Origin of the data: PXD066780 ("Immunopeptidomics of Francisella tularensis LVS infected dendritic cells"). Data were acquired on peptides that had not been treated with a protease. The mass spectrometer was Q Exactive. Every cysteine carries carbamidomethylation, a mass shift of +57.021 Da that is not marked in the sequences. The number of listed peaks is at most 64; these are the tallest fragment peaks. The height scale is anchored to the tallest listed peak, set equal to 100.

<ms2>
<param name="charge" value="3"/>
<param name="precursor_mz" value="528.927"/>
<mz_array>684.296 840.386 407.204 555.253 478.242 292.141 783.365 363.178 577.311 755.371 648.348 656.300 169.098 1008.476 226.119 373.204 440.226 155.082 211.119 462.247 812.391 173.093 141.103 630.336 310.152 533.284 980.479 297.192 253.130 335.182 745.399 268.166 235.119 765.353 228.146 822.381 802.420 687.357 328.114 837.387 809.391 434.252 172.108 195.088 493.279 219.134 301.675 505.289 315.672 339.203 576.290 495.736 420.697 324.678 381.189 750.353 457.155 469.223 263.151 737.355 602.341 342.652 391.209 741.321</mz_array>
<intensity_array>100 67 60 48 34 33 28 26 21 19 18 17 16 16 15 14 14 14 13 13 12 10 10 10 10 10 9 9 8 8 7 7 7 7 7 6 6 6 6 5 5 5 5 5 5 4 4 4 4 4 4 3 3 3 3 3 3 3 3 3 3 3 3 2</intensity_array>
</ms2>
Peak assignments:
y2: 253.13
y3: 310.15
y4: 407.20
y5: 478.24
y6: 577.31
y7: 648.35
y7^2: 324.68
y8: 745.40
y8^2: 373.20
y9: 802.42
b2: 228.15
b4: 440.23
b5: 555.25
b6: 684.30
b6^2: 342.65
b7: 783.37
b8: 840.39
b8^2: 420.70
b9^2: 469.22
b10: 1008.48
y2-H2O: 235.12
y3-H2O: 292.14
b2-NH3: 211.12
b7-H2O: 765.35
b8-H2O: 822.38
b10-H2O^2: 495.74
a6: 656.30
a7: 755.37
a8: 812.39
a10: 980.48
PA-CO internal: 141.10
GP internal: 155.08
PA internal: 169.10
GH internal: 195.09
GPA internal: 226.12
PAV internal: 268.17
PDD internal: 328.11
PAVA internal: 339.20
APGH internal: 363.18
PDDE internal: 457.16
PAVAPG internal: 493.28
Possible identities:
  ARPDDEVGPAVAPGHP, good, 90%
Calculated mass: 1583.7692 Da; Bonds covered: 12 of 15; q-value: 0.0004; Measured neutral mass: 1583.759 Da; Order not shown by the fragments: A1-R2, P3-D4, H15-P16